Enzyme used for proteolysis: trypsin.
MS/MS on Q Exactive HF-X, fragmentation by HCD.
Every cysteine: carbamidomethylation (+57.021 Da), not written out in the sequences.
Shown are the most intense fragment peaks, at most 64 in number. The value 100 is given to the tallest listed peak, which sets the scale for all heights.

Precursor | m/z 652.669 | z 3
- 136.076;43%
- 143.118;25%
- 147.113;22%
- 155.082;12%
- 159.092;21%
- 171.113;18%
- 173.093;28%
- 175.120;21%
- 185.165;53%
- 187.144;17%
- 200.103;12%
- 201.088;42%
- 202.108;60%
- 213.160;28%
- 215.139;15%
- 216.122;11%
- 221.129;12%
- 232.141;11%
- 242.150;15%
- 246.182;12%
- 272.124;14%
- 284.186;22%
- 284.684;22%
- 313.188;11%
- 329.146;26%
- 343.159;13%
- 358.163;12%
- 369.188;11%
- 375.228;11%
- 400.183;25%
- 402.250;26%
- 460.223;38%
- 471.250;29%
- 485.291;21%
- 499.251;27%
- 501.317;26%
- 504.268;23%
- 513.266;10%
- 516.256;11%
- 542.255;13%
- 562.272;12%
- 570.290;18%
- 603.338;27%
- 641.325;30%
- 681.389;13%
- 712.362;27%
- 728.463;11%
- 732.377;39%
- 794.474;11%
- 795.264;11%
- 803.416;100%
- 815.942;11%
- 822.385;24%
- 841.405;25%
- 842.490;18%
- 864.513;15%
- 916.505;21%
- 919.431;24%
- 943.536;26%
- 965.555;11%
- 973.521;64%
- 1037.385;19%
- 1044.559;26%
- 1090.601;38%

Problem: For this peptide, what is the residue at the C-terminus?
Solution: Lysine, written K.

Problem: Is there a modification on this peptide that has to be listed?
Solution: None to report.

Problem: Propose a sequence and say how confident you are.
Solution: AEQAVAAAEAAGIAEVEEVK (confidence 0.99)

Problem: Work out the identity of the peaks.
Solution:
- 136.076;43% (unknown)
- 143.118;25% (unknown)
- 147.113;22% (y1)
- 155.082;12% (unknown)
- 159.092;21% (unknown)
- 171.113;18% (unknown)
- 173.093;28% (a2)
- 175.120;21% (unknown)
- 185.165;53% (unknown)
- 187.144;17% (unknown)
- 200.103;12% (int(AAG))
- 201.088;42% (b2)
- 202.108;60% (unknown)
- 213.160;28% (unknown)
- 215.139;15% (unknown)
- 216.122;11% (unknown)
- 221.129;12% (unknown)
- 232.141;11% (unknown)
- 242.150;15% (int(AVA))
- 246.182;12% (y2)
- 272.124;14% (int(AAE))
- 284.186;22% (unknown)
- 284.684;22% (unknown)
- 313.188;11% (int(AVAA))
- 329.146;26% (b3)
- 343.159;13% (int(AAAE))
- 358.163;12% (int(EVE))
- 369.188;11% (unknown)
- 375.228;11% (y3)
- 400.183;25% (b4)
- 402.250;26% (unknown)
- 460.223;38% (unknown)
- 471.250;29% (unknown)
- 485.291;21% (unknown)
- 499.251;27% (b5)
- 501.317;26% (unknown)
- 504.268;23% (y4)
- 513.266;10% (unknown)
- 516.256;11% (unknown)
- 542.255;13% (unknown)
- 562.272;12% (unknown)
- 570.290;18% (b6)
- 603.338;27% (y5)
- 641.325;30% (b7)
- 681.389;13% (unknown)
- 712.362;27% (b8)
- 728.463;11% (unknown)
- 732.377;39% (y6)
- 794.474;11% (unknown)
- 795.264;11% (unknown)
- 803.416;100% (y7)
- 815.942;11% (unknown)
- 822.385;24% (unknown)
- 841.405;25% (b9)
- 842.490;18% (unknown)
- 864.513;15% (unknown)
- 916.505;21% (y8)
- 919.431;24% (unknown)
- 943.536;26% (unknown)
- 965.555;11% (unknown)
- 973.521;64% (y9)
- 1037.385;19% (unknown)
- 1044.559;26% (y10)
- 1090.601;38% (unknown)
Likely also present: LVFTNNLVGLGR [z=2] - y1 175.120, b2 213.160, y2 232.141, y5 501.317, y8 842.490, y9 943.536, y10 1090.601